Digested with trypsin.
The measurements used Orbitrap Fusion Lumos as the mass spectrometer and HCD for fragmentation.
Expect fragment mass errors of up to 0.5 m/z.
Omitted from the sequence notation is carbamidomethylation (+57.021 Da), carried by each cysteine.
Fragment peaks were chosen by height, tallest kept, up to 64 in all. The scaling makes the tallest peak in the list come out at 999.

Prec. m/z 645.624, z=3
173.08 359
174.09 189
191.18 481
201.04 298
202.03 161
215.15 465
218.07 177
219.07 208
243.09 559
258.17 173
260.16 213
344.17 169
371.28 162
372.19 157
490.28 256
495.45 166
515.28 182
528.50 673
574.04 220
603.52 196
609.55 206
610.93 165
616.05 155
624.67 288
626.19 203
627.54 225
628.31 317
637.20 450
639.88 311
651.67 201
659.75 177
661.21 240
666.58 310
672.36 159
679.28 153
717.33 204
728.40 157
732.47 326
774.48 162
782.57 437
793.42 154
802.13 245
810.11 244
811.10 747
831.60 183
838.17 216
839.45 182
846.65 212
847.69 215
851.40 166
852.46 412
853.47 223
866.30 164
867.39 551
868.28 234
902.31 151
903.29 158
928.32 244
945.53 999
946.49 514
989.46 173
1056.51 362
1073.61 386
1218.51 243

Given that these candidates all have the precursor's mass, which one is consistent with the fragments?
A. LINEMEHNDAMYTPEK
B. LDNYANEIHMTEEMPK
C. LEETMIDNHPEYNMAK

Pick C, LEETMIDNHPEYNMAK. Number of matched b and y ions: 4 for A, 3 for B and 15 for C.

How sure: almost certain, 99%
Fragment ions: 243.09: b(2), 215.15: a(2), 782.57: y(13)^2+, 852.46: y(7), 639.88: prec-H2O^3+, 666.58: y(11)^2+, 1218.51: y(10), 853.47: y(7) M+1, 717.33: b(6), 626.19: y(5), 218.07: y(2), 989.46: y(8), 344.17: a(3), 495.45: y(8)^2+